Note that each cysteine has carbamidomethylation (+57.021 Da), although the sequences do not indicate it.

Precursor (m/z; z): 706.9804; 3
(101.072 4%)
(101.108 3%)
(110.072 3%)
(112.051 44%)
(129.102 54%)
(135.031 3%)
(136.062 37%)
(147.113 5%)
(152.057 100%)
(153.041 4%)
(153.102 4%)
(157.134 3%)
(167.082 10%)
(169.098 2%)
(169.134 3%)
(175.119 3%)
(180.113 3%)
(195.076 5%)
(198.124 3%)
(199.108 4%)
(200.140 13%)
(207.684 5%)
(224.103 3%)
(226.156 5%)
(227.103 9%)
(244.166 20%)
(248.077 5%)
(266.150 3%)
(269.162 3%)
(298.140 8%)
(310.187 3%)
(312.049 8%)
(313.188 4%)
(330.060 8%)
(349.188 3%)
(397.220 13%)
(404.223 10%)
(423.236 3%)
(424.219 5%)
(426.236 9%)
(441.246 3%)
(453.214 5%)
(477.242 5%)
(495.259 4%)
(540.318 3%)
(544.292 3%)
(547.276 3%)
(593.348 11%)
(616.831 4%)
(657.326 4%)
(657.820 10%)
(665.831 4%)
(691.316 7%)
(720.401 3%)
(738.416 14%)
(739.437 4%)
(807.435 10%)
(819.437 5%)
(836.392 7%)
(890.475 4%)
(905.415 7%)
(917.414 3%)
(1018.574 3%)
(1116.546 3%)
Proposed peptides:
1) KAQS(+79.97)PVPEAKS(+79.97)PTVQS(+79.97)PK - 0.98
Mods: phosphorylation on S4, phosphorylation on S11 and phosphorylation on S16 | Theoretical neutral mass: 2117.9201 Da | Precursor error: -0.3 ppm | Intensity explained: 36% | Backbone bonds with an ion: 7 of 17 | Precursor neutral mass: 2117.919 Da
Matched peaks: imm. Q 101.072, a1 101.108, y1-H2O 129.102, y1 147.113, b2 200.140, y2-H2O 226.156, y2 244.166, internal-PEA 298.140, b3-H2O 310.187, y3-H3PO4 313.188, b4-H3PO4 397.220, internal-PEAK 426.236, y4-H3PO4 441.246, y8-H3PO4++ 453.214, y5-H3PO4 540.318, b6 691.316, y7-H3PO4 738.416, b8-H3PO4 819.437, y7 836.392, b9-H3PO4 890.475, y8-H3PO4 905.415, b8 917.414, b10-H3PO4 1018.574, b10 1116.546

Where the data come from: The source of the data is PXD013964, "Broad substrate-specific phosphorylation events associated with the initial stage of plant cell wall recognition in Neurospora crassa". The sample analysed here came from Neurospora crassa. Conditions of this sample: strain: FGSC 2489; genotype: wild type; medium: Vogel's salts, pre-grown on 2% sucrose; treatment: D-glucose; dose: 2 mM; time: 2 minute; extract: IMAC phosphopeptide enrichment. Run on Q Exactive.